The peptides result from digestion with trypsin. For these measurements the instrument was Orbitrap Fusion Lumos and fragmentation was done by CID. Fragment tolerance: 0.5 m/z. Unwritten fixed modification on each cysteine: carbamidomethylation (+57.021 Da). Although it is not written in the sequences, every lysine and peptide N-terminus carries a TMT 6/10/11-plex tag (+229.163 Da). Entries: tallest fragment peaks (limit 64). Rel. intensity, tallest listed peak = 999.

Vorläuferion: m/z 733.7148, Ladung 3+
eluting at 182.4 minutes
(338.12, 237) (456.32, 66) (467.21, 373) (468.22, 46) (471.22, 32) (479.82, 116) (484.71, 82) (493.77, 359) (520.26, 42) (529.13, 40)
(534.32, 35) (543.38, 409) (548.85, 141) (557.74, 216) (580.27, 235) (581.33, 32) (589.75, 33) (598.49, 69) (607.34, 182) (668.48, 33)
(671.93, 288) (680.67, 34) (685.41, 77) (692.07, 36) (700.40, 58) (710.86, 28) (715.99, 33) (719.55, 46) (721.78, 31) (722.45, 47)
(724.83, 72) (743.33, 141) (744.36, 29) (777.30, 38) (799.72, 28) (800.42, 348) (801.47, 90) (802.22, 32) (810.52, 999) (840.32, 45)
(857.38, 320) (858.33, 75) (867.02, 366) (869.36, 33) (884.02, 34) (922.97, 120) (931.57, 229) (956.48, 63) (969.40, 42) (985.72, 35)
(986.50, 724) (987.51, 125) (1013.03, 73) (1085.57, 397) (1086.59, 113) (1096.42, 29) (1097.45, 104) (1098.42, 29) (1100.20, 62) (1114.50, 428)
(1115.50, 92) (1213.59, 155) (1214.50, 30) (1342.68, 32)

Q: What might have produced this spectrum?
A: LLTQDWVQENYLEYR
P(correct): 99%

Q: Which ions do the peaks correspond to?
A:
| m/z | ion |
|---|---|
| 338.12 | y2 |
| 456.32 | b2 |
| 467.21 | y3 |
| 468.22 | y3 M+1 |
| 493.77 | y7²⁺ |
| 534.32 | b7-H2O²⁺ |
| 543.38 | b7²⁺ |
| 548.85 | y8-H2O²⁺ |
| 557.74 | y8²⁺ |
| 580.27 | y4 |
| 581.33 | y4 M+1 |
| 607.34 | y9²⁺ or b8²⁺ |
| 668.48 | b4-NH3 |
| 671.93 | b9²⁺ |
| 685.41 | b4 |
| 700.40 | y10²⁺ |
| 743.33 | y5 |
| 744.36 | y5 M+1 |
| 800.42 | b5 |
| 801.47 | b5 M+1 |
| 810.52 | b11²⁺ |
| 840.32 | y6-NH3 |
| 857.38 | y6 |
| 858.33 | y6 M+1 |
| 867.02 | b12²⁺ |
| 922.97 | b13-H2O²⁺ or b13-NH3²⁺ |
| 931.57 | b13²⁺ |
| 986.50 | b6 or y7 |
| 1013.03 | b14²⁺ |
| 1085.57 | b7 |
| 1086.59 | b7 M+1 |
| 1096.42 | y8-H2O |
| 1097.45 | y8-NH3 |
| 1098.42 | y8-NH3 M+1 |
| 1114.50 | y8 |
| 1115.50 | y8 M+1 |
| 1213.59 | y9 or b8 |
| 1342.68 | b9 |

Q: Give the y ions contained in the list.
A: y2, y3, y4, y5, y6, y7, y8 and y10.

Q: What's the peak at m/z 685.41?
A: m/z 685.41 is due to b4, that is, the first 4 residues (LLTQ), charge 1+.